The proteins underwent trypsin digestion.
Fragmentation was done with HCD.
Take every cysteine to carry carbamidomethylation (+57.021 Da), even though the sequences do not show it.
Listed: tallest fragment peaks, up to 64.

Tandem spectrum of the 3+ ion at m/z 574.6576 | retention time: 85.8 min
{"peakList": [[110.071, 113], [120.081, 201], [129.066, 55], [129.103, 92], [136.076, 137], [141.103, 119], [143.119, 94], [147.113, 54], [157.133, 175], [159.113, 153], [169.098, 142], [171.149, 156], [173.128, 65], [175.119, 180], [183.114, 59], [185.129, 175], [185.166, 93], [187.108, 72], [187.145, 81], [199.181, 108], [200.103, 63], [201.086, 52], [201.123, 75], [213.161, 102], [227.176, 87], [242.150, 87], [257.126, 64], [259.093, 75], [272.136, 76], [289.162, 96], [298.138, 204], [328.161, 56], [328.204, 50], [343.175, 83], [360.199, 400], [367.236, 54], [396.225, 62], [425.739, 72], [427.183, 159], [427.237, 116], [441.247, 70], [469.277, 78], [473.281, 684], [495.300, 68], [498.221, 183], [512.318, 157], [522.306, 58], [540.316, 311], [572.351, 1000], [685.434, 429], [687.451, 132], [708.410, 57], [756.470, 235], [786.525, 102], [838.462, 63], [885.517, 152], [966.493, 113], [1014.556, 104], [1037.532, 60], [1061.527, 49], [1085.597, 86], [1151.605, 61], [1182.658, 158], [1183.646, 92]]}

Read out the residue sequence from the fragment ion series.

Charge 3+ and m/z 574.6576 put the neutral mass of the precursor at 1720.951 Da.

For the y series, read from the C-terminus and start from water plus a proton (19.018):
y1 175.119: +156.101 = R
y2 289.162: +114.043 = N
y3 360.199: +71.037 = A
y4 473.281: +113.082 = L/I
y5 572.351: +99.070 = V
y6 685.434: +113.083 = L/I
y7 756.470: +71.036 = A
y8 885.517: +129.047 = E
y9 1014.556: +129.039 = E
y10 1085.597: +71.041 = A
y11 1182.658: +97.061 = P
Intact peptide (MH+) less the final y ion: 539.30 = a gap (residues unknown)

b ions read from the N-terminal end; the starting point is a proton (1.007):
b2 185.129: +184.122 = tentatively A + L/I, order unknown
b3 242.150: +57.021 = G
b 441.247: +199.097 = tentatively A + Q, order unknown
b 540.316: +99.069 = V
b 708.410: +168.094 = tentatively A + P, order unknown
b 966.493: +258.083 = maybe E + E
b 1037.532: +71.039 = A

Combined: <184.122>G<199.097>VPAEEALVLANR. These steps give only the mass of each gap. L stands for leucine or isoleucine, which have the same mass.

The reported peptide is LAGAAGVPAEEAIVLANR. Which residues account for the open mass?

LA weighs 184.121, for the gap of 184.122.
AAG weighs 199.096, for the gap of 199.097.
Peptide mass: 1720.947 Da (calculated).

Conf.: 99%
Fragment matches:
129.066	int(AG)
141.103	int(PA-CO)
157.133	a2
169.098	int(PA)
175.119	y1
185.129	b2
185.166	int(IV-CO)
200.103	int(AGA)
201.086	int(AE)
213.161	int(IV)
242.150	b3
257.126	int(GAAG)
259.093	int(EE)
272.136	y2-NH3
289.162	y2
298.138	int(PAE)
343.175	y3-NH3
360.199	y3
427.183	int(PAEE)
441.247	b6
473.281	y4
498.221	int(PAEEA)
512.318	a7
522.306	b7-H2O
540.316	b7
572.351	y5
685.434	y6
708.410	b9
756.470	y7
885.517	y8
966.493	b11
1014.556	y9
1037.532	b12
1085.597	y10
1182.658	y11